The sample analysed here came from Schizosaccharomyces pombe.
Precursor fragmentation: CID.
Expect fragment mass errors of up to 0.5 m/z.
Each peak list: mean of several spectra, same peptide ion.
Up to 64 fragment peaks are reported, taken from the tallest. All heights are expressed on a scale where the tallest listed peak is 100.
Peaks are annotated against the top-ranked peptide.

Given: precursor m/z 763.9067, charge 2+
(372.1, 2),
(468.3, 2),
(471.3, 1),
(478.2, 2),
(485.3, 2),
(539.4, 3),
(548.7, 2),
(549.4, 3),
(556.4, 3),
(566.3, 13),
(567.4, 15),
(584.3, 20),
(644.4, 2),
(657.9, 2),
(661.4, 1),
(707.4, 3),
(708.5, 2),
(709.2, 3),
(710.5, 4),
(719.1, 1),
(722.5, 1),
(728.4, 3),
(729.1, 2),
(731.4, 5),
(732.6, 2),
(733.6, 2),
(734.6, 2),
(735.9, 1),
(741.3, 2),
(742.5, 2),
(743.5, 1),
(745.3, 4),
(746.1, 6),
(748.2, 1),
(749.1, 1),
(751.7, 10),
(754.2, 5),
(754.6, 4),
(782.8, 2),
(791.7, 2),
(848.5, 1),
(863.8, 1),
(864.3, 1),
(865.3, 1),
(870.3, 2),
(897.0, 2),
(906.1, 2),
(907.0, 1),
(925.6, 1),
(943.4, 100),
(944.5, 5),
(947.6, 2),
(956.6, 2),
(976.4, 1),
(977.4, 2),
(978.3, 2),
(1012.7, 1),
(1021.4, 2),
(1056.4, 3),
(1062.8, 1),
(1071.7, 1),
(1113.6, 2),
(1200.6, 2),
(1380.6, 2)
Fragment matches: y6 (644.4), y7 (731.4), y9 (943.4), y10 (1056.4), y11 (1113.6), y14 2+ (707.4), b6 (584.3), b14 (1380.6), b6-H2O (566.3), b6-NH3 (567.4), a6 (556.4), y7 M+1 (732.6), y9 M+1 (944.5)
Best hit: LVNSGIPDSPSEAIK
Estimated probability: 99%
Alternatives: none found
Mods: none
Matched intensity: 61%
Protein: Putative ERAD-associated E3 ubiquitin-protein ligase component (SPBC28F2.08c, Q9USV0)
Protein positions: 246-260
Protein's organism: Schizosaccharomyces pombe